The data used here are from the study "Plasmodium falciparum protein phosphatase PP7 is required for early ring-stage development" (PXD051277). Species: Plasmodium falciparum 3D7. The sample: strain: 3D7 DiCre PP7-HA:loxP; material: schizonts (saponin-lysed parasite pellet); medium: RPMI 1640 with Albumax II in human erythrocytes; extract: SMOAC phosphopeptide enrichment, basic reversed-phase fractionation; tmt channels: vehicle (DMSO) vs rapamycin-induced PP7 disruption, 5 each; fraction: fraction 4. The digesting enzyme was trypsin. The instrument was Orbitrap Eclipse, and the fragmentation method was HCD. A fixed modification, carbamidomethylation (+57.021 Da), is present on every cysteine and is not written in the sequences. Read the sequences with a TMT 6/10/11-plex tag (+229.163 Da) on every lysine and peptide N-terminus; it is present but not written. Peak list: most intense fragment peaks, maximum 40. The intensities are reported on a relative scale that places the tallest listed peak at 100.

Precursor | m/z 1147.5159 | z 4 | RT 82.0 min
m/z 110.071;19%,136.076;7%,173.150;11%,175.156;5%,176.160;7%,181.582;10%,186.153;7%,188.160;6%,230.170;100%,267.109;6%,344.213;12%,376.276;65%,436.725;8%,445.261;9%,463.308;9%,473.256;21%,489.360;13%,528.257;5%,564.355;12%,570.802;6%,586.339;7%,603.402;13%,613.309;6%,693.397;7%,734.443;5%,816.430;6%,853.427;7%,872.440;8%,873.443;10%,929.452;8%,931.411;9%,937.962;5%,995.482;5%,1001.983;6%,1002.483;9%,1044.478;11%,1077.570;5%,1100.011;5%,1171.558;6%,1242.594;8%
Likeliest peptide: NEINNDDIKDDEEHEQDIDS(ph)DDM(ox)NINNNMNIK
Confidence in the match: 85%
Other possibilities: n/a
Formula: C174[13C]12H296N48[15N]3O77PS2
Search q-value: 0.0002
Residues the ladder does not order: N4-D6, I8-E13, H14-N28
Identified fragments: 376.276 -> y1+; 489.360 -> y2+; 603.402 -> y3+; 734.443 -> y4+; 344.213 -> b1+; 473.256 -> b2+; 586.339 -> b3+; 929.452 -> b6+; 1044.478 -> b7+; 1001.983 -> b13++; 445.261 -> a2+; 110.071 -> immonium H; 230.170 -> intact tag; 1002.483 -> b13++ isotope